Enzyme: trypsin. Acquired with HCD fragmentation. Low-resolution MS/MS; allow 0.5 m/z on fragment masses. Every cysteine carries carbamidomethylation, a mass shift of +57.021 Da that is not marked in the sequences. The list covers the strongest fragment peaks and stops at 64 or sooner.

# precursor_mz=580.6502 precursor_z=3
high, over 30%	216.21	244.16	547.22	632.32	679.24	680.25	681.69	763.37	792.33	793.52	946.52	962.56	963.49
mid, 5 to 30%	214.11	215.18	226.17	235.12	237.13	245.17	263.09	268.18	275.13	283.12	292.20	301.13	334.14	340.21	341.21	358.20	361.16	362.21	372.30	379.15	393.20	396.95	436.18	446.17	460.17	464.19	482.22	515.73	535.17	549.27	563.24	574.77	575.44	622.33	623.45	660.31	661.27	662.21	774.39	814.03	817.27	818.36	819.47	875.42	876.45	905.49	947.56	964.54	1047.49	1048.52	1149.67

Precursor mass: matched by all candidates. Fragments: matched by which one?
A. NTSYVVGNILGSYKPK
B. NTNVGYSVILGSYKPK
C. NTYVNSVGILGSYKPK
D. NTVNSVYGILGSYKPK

C
Ion types: b and y; matched: 12 for A, 12 for B, 18 for C and 15 for D.

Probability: 0.99
Annotated peaks:
679.24	y6 or b6
792.33	y7
244.16	y2
681.69	y13++
962.56	y9
216.21	b2
763.37	y14++
632.32	y12++
396.95	y7++
774.39	y7-H2O
372.30	y3
379.15	b3
661.27	b6-H2O or y6-H2O
622.33	y5
361.16	b3-H2O
460.17	b4-H2O
482.22	y9++
226.17	y2-H2O
535.17	y4
340.21	y6++ or b6++
268.18	y4++
905.49	y8